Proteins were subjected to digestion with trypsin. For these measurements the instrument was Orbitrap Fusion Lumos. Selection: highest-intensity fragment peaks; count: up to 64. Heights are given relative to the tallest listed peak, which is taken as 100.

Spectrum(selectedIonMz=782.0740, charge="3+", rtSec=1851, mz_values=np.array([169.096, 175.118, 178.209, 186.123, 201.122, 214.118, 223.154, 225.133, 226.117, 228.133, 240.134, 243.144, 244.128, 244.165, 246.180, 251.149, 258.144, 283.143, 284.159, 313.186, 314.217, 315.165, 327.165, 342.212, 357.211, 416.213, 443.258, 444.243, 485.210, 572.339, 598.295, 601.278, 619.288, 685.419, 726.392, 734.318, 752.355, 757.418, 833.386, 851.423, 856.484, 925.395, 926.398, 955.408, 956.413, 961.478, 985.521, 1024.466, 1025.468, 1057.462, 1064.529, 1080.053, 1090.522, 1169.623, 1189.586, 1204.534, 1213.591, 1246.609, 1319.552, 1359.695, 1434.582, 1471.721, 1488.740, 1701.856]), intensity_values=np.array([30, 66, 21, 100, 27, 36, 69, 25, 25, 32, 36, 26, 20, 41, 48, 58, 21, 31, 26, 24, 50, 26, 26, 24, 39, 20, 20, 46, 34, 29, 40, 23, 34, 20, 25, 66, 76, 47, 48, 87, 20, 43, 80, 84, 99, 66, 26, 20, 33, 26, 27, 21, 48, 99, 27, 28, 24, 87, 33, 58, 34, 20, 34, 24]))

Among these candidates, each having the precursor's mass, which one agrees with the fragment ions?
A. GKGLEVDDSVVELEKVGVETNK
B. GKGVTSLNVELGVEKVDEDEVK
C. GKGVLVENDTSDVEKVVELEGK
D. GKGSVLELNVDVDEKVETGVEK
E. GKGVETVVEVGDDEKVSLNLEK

B, peptide GKGVTSLNVELGVEKVDEDEVK.

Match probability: 99%
Explained peaks:
ion	m/z
b2-NH3	169.096
b2	186.123
VT internal	201.122
NV internal	214.118
b3-H2O	225.133
b3-NH3	226.117
LN internal	228.133
EK-H2O internal	240.134
b3	243.144
y2	246.180
EK internal	258.144
b7-H2O²⁺	313.186
a4	314.217
SLN internal	315.165
b4	342.212
y3-H2O	357.211
TSLN internal	416.213
b5	443.258
y5-H2O	601.278
y5	619.288
y6	734.318
b8	757.418
y7	833.386
y15²⁺	851.423
b9	856.484
y8	961.478
b10	985.521
y20²⁺	1080.053
y9	1090.522
y10	1189.586
y11	1246.609
y12	1359.695
y13-NH3	1471.721
y13	1488.740
y15	1701.856